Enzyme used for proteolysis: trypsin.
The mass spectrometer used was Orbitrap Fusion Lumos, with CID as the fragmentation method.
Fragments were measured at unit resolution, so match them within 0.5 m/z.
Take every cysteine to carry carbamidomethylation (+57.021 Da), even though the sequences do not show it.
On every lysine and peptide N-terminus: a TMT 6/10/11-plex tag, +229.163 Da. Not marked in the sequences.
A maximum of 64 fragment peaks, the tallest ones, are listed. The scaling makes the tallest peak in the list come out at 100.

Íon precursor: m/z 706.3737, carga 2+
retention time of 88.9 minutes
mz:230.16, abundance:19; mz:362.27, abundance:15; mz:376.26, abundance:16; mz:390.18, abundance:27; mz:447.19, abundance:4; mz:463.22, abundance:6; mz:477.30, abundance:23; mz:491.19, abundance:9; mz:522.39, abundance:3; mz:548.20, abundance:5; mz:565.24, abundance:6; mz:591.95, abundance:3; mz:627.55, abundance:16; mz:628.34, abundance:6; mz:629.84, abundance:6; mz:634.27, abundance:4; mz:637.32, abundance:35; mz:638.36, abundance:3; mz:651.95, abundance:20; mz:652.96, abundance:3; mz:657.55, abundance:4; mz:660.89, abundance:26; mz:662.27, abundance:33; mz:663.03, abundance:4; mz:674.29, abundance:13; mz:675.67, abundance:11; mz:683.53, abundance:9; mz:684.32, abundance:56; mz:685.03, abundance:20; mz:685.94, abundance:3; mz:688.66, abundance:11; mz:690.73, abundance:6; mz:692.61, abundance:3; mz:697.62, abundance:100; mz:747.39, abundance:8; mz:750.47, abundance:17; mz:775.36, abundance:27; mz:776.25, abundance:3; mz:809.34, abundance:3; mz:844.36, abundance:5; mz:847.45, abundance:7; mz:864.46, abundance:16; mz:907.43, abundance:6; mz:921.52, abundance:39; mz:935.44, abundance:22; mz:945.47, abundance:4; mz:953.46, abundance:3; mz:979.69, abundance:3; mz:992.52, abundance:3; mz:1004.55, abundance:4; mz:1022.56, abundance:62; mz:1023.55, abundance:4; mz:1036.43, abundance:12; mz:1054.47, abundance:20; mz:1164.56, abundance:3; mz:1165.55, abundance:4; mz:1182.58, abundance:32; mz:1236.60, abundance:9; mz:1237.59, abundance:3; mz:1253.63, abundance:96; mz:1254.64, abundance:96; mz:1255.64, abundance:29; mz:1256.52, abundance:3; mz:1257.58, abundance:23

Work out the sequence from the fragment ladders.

For the precursor at m/z 706.3737 in charge state 2+, the neutral mass is 1410.733 Da.

Beginning at water plus a proton (19.018), read the y ions from the C-terminus:
y1 376.26: +357.24 = K(+229.16)
y2 477.30: +101.04 = T
y3 637.32: +160.02 = C(+57.02)
y4 750.47: +113.15 = L/I
y5 864.46: +113.99 = N
y6 921.52: +57.06 = G
y7 1022.56: +101.04 = T
The last y ion falls 389.18 short of MH+, which corresponds to C(+57.02) with the terminal +229.16

The b-ion series, read from the N-terminus, with a start of 1.007 (one proton):
b1 390.18: +389.17 = C(+57.02) with the terminal +229.16
b2 491.19: +101.01 = T
b3 548.20: +57.01 = G
b4 662.27: +114.07 = N
b5 775.36: +113.09 = L/I
b6 935.44: +160.08 = C(+57.02)
b7 1036.43: +100.99 = T
Step from the last b ion to MH+ less water: 357.30 = K(+229.16)

The matching sequence is CTGNLCTK, which has a calculated mass of 1410.737 Da. Note that the steps do not separate L from I.

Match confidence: 99%
Fragment matches:
697.62	p-18^2
1022.56	y7
921.52	y6
637.32	y3
662.27	b4
775.36	b5
390.18	b1
477.30	y2
935.44	b6
750.47	y4
864.46	y5
376.26	y1
362.27	a1
1036.43	b7
491.19	b2
747.39	a5
847.45	y5-17
907.43	a6
463.22	a2
548.20	b3
1004.55	y7-18
1023.55	y7 iso1
634.27	a4
776.25	b5 iso1
638.36	y3 iso1